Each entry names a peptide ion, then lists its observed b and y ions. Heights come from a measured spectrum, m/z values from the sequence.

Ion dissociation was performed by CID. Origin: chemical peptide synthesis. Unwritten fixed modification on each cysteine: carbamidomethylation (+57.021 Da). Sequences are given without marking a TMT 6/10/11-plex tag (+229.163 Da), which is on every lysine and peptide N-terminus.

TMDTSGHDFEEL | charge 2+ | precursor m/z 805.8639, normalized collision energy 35
1221.541, 2 [b9];
1074.472, 10 [b8];
1034.443, 6 [y9];
959.445, 11 [b7];
933.395, 2 [y8];
846.363, 2 [y7];
822.386, 10 [b6];
789.341, 8 [y6];
765.365, 8 [b5];
740.317, 100 [b11 2+];
678.333, 3 [b4];
675.795, 75 [b10 2+];
652.282, 1 [y5];
640.759, 2 [y11 2+];
611.274, 28 [b9 2+];
577.285, 14 [b3];
575.238, 2 [y10 2+];
537.740, 41 [b8 2+];
537.255, 1 [y4];
517.725, 2 [y9 2+];
480.226, 6 [b7 2+];
462.258, 1 [b2];
331.218, 2 [b1]

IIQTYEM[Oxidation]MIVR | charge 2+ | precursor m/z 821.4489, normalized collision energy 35
1299.644, 50 [y10];
977.551, 100 [b6];
584.397, 50 [b3];
456.338, 50 [b2];
343.254, 100 [b1]

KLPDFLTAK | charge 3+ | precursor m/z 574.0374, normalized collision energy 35
1020.593, 3 [y7];
912.592, 1 [b4];
808.513, 27 [y5];
700.512, 1 [b2];
672.918, 2 [b8 2+];
661.445, 4 [y4];
637.400, 5 [b7 2+];
587.428, 6 [b1];
586.876, 7 [b6 2+];
548.361, 13 [y3];
530.334, 13 [b5 2+];
456.800, 100 [b4 2+];
447.313, 6 [y2];
376.276, 4 [y1];
350.760, 6 [b2 2+];
294.218, 3 [b1 2+]

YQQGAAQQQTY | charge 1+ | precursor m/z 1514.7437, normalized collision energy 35
1333.670, 86 [b10];
1232.622, 100 [b9];
1122.517, 9 [y10];
1104.564, 93 [b8];
994.459, 5 [y9];
976.505, 94 [b7];
866.400, 4 [y8];
848.446, 61 [b6];
777.409, 57 [b5];
706.372, 27 [b4];
667.305, 2 [y5];
649.351, 32 [b3];
521.292, 16 [b2]